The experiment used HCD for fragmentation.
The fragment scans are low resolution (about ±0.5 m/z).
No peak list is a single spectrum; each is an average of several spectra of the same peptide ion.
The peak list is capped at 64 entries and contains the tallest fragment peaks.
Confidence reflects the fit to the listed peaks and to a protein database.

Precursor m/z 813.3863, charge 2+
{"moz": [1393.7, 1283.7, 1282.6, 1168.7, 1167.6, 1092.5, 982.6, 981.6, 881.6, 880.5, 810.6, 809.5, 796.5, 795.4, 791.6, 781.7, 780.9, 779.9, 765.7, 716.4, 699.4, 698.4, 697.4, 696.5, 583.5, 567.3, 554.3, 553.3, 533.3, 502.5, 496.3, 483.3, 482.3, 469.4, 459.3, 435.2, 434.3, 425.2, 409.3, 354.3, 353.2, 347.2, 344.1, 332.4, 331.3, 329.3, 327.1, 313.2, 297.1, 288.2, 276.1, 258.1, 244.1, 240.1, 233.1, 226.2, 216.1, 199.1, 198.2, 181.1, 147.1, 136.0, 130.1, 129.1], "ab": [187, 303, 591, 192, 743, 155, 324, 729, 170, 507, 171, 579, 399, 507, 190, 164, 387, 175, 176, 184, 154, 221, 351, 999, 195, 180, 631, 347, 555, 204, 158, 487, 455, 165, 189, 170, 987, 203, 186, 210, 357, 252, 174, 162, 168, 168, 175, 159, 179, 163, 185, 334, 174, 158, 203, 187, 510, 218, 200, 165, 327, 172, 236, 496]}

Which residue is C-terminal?
K (lysine).

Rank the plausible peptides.
* TNQDGETALYVSAEK	near certain

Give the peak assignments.
y_6	696.5
y_4	434.3
y_11	1167.6
y_9	981.6
y_12	1282.6
y_7	809.5
y_5	533.3
b_2	216.1
y_8	880.5
y_1-H2O	129.1
y_6 isotope	697.4
y_2-H2O	258.1
y_1	147.1
y_9 isotope	982.6
y_12 isotope	1283.7
y_3	347.2
b_2-NH3	199.1
b_2-H2O	198.2
y_11 isotope	1168.7
y_7-H2O	791.6
b_4	459.3
y_13-NH3	1393.7
y_2	276.1
b_3-NH3	327.1
b_3	344.1
Imm-Y	136.0
y_7 isotope	810.6
y_4 isotope	435.2
y_8 isotope	881.6
y_3-H2O	329.3

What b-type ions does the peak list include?
b2, b3 and b4.

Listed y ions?
y1, y2, y3, y4, y5, y6, y7, y8, y9, y11 and y12.